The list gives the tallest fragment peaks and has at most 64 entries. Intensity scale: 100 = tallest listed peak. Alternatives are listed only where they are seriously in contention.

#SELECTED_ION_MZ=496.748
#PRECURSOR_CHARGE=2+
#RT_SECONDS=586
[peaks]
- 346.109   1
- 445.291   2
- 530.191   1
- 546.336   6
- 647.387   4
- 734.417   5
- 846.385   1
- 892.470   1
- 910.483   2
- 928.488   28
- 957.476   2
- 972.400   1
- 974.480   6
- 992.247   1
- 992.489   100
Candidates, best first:
1. (-17.03)-QM(+15.99)STTARAK [90%]
Modified residues: cyclisation to pyroglutamate on the N-terminus and oxidation on M2 | Elemental formula: C39H69N13O15S | Monoisotopic mass: 991.4757 Da | Intensity explained: 74% | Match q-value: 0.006 | Residues whose order the peaks leave open: Q1-M2, A6-A8
Peak assignments: 346.11 b3; 445.29 y4; 530.19 b5-H2O; 546.34 y5; 647.39 y6; 734.42 y7; 846.39 b8; 992.49 prec

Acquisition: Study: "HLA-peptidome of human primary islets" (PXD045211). Biological source: Homo sapiens. Recorded for this sample: material: pancreatic islets; clinical group: non-diabetic donor; treatment: none (untreated); extract: HLA class I-bound peptides (W6/32 immunoprecipitation). The experiment did not involve protease digestion of the sample. Instrument for these spectra: timsTOF SCP.